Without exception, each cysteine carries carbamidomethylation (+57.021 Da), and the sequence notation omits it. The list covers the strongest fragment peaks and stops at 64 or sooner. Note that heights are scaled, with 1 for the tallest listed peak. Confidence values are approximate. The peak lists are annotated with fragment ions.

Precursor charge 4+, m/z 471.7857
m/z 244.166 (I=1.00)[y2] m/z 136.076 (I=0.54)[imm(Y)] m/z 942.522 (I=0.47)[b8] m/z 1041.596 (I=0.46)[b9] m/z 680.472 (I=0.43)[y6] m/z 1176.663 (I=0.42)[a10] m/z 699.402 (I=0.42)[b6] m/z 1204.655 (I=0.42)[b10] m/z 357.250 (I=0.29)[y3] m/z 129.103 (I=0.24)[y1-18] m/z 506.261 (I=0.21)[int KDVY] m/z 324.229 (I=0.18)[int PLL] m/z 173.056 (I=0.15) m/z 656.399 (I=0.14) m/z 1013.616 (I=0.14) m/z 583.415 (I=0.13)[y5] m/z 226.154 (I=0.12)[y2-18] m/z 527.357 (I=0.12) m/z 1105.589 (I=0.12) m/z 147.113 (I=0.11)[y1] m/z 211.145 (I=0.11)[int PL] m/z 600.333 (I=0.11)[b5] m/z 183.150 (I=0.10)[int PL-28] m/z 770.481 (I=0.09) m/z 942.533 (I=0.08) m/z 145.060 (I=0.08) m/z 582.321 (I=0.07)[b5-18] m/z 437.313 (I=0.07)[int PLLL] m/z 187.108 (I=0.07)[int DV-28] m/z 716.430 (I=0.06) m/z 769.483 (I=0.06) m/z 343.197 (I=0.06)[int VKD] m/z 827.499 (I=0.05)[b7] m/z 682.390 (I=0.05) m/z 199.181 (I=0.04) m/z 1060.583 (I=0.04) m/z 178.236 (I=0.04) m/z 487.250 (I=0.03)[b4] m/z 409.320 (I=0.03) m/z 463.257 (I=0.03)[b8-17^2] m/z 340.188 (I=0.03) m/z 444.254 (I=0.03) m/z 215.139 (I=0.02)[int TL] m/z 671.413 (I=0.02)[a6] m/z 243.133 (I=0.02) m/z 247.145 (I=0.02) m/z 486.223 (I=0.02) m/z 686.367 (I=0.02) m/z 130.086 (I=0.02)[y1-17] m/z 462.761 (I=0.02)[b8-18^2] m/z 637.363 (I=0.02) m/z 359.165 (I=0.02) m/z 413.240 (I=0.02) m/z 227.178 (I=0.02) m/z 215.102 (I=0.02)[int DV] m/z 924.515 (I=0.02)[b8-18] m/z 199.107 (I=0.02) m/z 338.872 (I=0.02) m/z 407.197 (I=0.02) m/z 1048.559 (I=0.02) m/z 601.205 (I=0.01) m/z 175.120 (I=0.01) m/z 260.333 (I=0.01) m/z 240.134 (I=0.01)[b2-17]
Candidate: KQETLVKDVYPLLLPK, 99%
PTMs: none
Formula: C89H150N20O24
Calculated mass: 1883.1132 Da
Precursor error: +0.3 ppm
Protein: glutathione transferase (LOC113497263, A0A7E5VWQ0)

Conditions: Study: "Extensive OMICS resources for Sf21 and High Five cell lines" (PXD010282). Organisms in this study: Spodoptera frugiperda and Trichoplusia ni. The sample: strain: High Five; material: cells; extract: tryptic peptides, high pH reversed-phase prefractionated; method: MaxQuant Andromeda peak list, HCD FTMS. Protease: trypsin. The peak lists were processed by MaxQuant, which moves fragments of known charge to their 1+ m/z.